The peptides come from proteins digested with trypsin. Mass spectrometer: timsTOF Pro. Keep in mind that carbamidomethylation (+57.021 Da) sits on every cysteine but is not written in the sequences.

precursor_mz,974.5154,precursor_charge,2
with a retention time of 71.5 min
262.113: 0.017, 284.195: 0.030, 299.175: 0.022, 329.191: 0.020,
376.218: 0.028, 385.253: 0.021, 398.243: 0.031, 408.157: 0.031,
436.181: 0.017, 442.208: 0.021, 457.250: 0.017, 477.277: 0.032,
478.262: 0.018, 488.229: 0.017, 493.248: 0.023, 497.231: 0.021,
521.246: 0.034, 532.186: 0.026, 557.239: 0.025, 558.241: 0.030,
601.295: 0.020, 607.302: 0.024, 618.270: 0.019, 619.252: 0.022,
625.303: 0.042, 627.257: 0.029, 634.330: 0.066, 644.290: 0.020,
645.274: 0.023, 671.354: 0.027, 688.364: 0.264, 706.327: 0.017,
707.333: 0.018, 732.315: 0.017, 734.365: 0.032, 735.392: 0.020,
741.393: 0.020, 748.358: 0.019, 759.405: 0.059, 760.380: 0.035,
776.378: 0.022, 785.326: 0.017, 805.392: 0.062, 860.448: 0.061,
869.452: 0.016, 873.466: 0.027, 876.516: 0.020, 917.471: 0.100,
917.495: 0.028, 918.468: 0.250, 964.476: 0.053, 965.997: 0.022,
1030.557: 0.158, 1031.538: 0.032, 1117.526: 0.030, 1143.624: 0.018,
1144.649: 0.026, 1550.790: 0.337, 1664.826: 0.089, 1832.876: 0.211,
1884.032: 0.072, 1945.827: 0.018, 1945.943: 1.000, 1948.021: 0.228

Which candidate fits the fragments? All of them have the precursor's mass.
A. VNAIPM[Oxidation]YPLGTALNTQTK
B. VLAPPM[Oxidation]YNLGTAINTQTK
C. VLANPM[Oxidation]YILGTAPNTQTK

C (VLANPM[Oxidation]YILGTAPNTQTK).

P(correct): 99%
Peaks accounted for: 284.195 [b3], 376.218 [y3], 398.243 [b4], 408.157 [int(PM[Oxidation]Y)], 477.277 [b5-H2O], 478.262 [b5-NH3], 521.246 [int(PM[Oxidation]YI)], 625.303 [b6-NH3], 634.330 [int(PM[Oxidation]YIL)], 688.364 [y6], 741.393 [y7-H2O], 759.405 [y7], 805.392 [b7], 860.448 [y8], 917.471 [y9], 918.468 [b8], 965.997 [p-NH3^2], 1030.557 [y10], 1143.624 [y11], 1550.790 [y14], 1664.826 [y15], 1948.021 [p]